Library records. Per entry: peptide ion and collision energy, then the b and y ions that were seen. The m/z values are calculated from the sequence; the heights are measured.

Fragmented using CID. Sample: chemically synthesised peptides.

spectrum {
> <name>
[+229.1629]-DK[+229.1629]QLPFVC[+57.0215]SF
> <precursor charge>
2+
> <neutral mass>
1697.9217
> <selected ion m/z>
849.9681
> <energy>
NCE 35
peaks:
* m/z = 345.197; abundance = 20; id = b1
* m/z = 413.149; abundance = 11; id = y3
* m/z = 512.217; abundance = 3; id = y4
* m/z = 520.829; abundance = 11; id = b5++
* m/z = 594.363; abundance = 68; id = b6++
* m/z = 643.897; abundance = 77; id = b7++
* m/z = 659.286; abundance = 1; id = y5
* m/z = 677.873; abundance = 1; id = y9++
* m/z = 702.455; abundance = 10; id = b2
* m/z = 723.913; abundance = 55; id = b8++
* m/z = 756.339; abundance = 45; id = y6
* m/z = 767.429; abundance = 31; id = b9++
* m/z = 830.514; abundance = 26; id = b3
* m/z = 869.423; abundance = 6; id = y7
* m/z = 943.598; abundance = 100; id = b4
* m/z = 997.481; abundance = 1; id = y8
* m/z = 1040.651; abundance = 2; id = b5
* m/z = 1187.719; abundance = 20; id = b6
* m/z = 1286.787; abundance = 31; id = b7
* m/z = 1354.739; abundance = 19; id = y9
}

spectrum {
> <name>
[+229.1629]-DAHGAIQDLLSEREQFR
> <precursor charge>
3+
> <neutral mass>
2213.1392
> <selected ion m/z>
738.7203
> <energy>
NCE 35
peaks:
* m/z = 277.150; abundance = 3; id = b3++
* m/z = 305.661; abundance = 9; id = b4++
* m/z = 322.187; abundance = 2; id = y2
* m/z = 341.180; abundance = 11; id = b5++
* m/z = 345.197; abundance = 11; id = b1
* m/z = 368.198; abundance = 13; id = y5++
* m/z = 397.722; abundance = 7; id = b6++
* m/z = 416.234; abundance = 8; id = b2
* m/z = 432.720; abundance = 2; id = y6++
* m/z = 450.246; abundance = 9; id = y3
* m/z = 461.751; abundance = 7; id = b7++
* m/z = 476.236; abundance = 2; id = y7++
* m/z = 519.264; abundance = 35; id = b8++
* m/z = 532.778; abundance = 2; id = y8++
* m/z = 553.293; abundance = 8; id = b3
* m/z = 575.806; abundance = 12; id = b9++
* m/z = 579.289; abundance = 5; id = y4
* m/z = 589.320; abundance = 100; id = y9++
* m/z = 610.315; abundance = 4; id = b4
* m/z = 632.348; abundance = 4; id = b10++
* m/z = 646.833; abundance = 3; id = y10++
* m/z = 675.864; abundance = 2; id = b11++
* m/z = 681.352; abundance = 10; id = b5
* m/z = 710.863; abundance = 8; id = y11++
* m/z = 767.405; abundance = 2; id = y12++
* m/z = 794.436; abundance = 6; id = b6
* m/z = 802.923; abundance = 2; id = y13++
* m/z = 818.436; abundance = 4; id = b13++
* m/z = 831.434; abundance = 15; id = y14++
* m/z = 864.432; abundance = 1; id = y6
* m/z = 882.958; abundance = 16; id = b14++
* m/z = 899.963; abundance = 18; id = y15++
* m/z = 922.494; abundance = 3; id = b7
* m/z = 935.482; abundance = 45; id = y16++
* m/z = 946.987; abundance = 9; id = b15++
* m/z = 951.464; abundance = 1; id = y7
* m/z = 1020.521; abundance = 24; id = b16++
* m/z = 1037.521; abundance = 30; id = b8
* m/z = 1064.548; abundance = 1; id = y8
* m/z = 1150.605; abundance = 1; id = b9
* m/z = 1177.632; abundance = 4; id = y9
* m/z = 1479.764; abundance = 2; id = b12
}

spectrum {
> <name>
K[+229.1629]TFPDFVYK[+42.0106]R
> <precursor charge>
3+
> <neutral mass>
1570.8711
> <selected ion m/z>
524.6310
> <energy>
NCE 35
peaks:
* m/z = 175.119; abundance = 2; id = y1
* m/z = 230.160; abundance = 3; id = b2++
* m/z = 304.182; abundance = 1; id = y4++
* m/z = 345.224; abundance = 4; id = y2
* m/z = 352.221; abundance = 2; id = b4++
* m/z = 377.716; abundance = 7; id = y5++
* m/z = 409.734; abundance = 5; id = b5++
* m/z = 459.313; abundance = 9; id = b2
* m/z = 483.268; abundance = 16; id = b6++
* m/z = 483.756; abundance = 100; id = y7++
* m/z = 508.288; abundance = 30; id = y3
* m/z = 532.803; abundance = 16; id = b7++
* m/z = 557.290; abundance = 9; id = y8++
* m/z = 606.381; abundance = 55; id = b3
* m/z = 607.356; abundance = 28; id = y4
* m/z = 614.334; abundance = 7; id = b8++
* m/z = 699.387; abundance = 11; id = b9++
* m/z = 754.425; abundance = 4; id = y5
* m/z = 818.461; abundance = 3; id = b5
* m/z = 869.452; abundance = 3; id = y6
* m/z = 966.504; abundance = 5; id = y7
}

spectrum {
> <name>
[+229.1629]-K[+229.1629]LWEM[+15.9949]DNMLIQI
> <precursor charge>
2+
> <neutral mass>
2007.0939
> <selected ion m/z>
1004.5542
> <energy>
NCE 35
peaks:
* m/z = 587.428; abundance = 4; id = b1
* m/z = 639.352; abundance = 2; id = b6++
* m/z = 700.512; abundance = 5; id = b2
* m/z = 731.412; abundance = 2; id = y6
* m/z = 761.894; abundance = 23; id = b8++
* m/z = 818.436; abundance = 58; id = b9++
* m/z = 846.439; abundance = 1; id = y7
* m/z = 874.978; abundance = 100; id = b10++
* m/z = 886.591; abundance = 4; id = b3
* m/z = 939.007; abundance = 69; id = b11++
* m/z = 1015.634; abundance = 4; id = b4
* m/z = 1522.780; abundance = 2; id = b8
* m/z = 1635.864; abundance = 3; id = b9
* m/z = 1748.948; abundance = 5; id = b10
}